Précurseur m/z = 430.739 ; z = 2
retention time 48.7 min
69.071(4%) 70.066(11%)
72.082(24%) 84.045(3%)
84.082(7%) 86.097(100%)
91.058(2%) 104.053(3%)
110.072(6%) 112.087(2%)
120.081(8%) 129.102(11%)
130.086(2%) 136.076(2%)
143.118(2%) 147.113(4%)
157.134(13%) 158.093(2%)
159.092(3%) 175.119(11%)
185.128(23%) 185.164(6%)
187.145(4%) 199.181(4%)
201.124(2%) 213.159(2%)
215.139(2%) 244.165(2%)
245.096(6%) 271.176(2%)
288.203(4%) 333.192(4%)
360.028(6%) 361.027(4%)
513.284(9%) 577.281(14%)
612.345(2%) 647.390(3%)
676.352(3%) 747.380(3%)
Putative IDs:
1. IAVPM[+15.9949]WK (confident, 99%)
Modified residues: oxidation on M5; Molecular formula: C41H65N9O9S; Intensity explained: 74%; Cleavages seen: 5 of 6; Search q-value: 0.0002; Observed mass: 859.463 Da; Order not shown by the fragments: P4-M5
What each peak is:
69.071(4%) [unassigned] 70.066(11%) [immonium P]
72.082(24%) [immonium V] 84.045(3%) [unassigned]
84.082(7%) [immonium K-NH3] 86.097(100%) [immonium L/I]
91.058(2%) [unassigned] 104.053(3%) [immonium M]
110.072(6%) [unassigned] 112.087(2%) [unassigned]
120.081(8%) [unassigned] 129.102(11%) [y1-H2O]
130.086(2%) [y1-NH3] 136.076(2%) [unassigned]
143.118(2%) [unassigned] 147.113(4%) [y1]
157.134(13%) [a2] 158.093(2%) [unassigned]
159.092(3%) [immonium W] 175.119(11%) [unassigned]
185.128(23%) [b2] 185.164(6%) [unassigned]
187.145(4%) [unassigned] 199.181(4%) [unassigned]
201.124(2%) [unassigned] 213.159(2%) [unassigned]
215.139(2%) [unassigned] 244.165(2%) [unassigned]
245.096(6%) [int PM[+15.9949]] 271.176(2%) [unassigned]
288.203(4%) [unassigned] 333.192(4%) [y2]
360.028(6%) [unassigned] 361.027(4%) [unassigned]
513.284(9%) [y4-CH4SO] 577.281(14%) [y4]
612.345(2%) [unassigned] 647.390(3%) [unassigned]
676.352(3%) [y5] 747.380(3%) [y6]

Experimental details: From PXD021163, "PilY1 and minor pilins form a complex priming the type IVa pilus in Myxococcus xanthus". Sampled organism(s): Myxococcus xanthus DK 1622. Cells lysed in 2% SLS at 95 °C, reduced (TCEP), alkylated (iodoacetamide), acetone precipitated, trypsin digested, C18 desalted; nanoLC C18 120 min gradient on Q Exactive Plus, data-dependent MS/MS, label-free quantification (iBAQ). Sample conditions: strain: DK1622 derivative. Digestion enzyme: trypsin.